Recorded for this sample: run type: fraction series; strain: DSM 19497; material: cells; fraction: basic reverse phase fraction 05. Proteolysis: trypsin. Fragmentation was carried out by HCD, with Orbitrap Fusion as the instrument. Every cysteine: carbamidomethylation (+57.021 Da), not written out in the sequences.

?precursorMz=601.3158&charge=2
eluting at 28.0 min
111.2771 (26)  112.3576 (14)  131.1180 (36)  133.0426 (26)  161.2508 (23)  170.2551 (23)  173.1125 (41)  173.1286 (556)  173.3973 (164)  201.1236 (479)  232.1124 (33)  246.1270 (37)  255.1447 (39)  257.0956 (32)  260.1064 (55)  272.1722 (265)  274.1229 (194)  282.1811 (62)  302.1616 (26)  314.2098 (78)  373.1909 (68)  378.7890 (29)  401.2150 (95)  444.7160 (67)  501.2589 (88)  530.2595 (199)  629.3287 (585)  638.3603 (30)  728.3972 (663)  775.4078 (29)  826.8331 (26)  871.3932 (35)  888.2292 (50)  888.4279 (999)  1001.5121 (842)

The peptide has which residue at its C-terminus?
It is arginine (R).

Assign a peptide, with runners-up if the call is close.
TVICVVEEPR
How sure: very high

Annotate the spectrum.
133.0426 is C(cam) immonium; 173.1286 is a2; 201.1236 is b2; 232.1124 is int. CV-28; 246.1270 is int. IC-28; 255.1447 is y2-17; 260.1064 is int. CV; 272.1722 is y2; 274.1229 is int. IC; 314.2098 is b3; 373.1909 is int. VIC; 401.2150 is y3; 444.7160 is y7(2+); 501.2589 is y8(2+); 530.2595 is y4; 629.3287 is y5; 728.3972 is y6; 871.3932 is y7-17; 888.4279 is y7; 1001.5121 is y8

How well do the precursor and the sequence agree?
By calculation the m/z is 601.3159, which means an error of -0.2 ppm.

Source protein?
Recombination protein RecR (recR, A0A0D8FTF8), residues 79 to 88.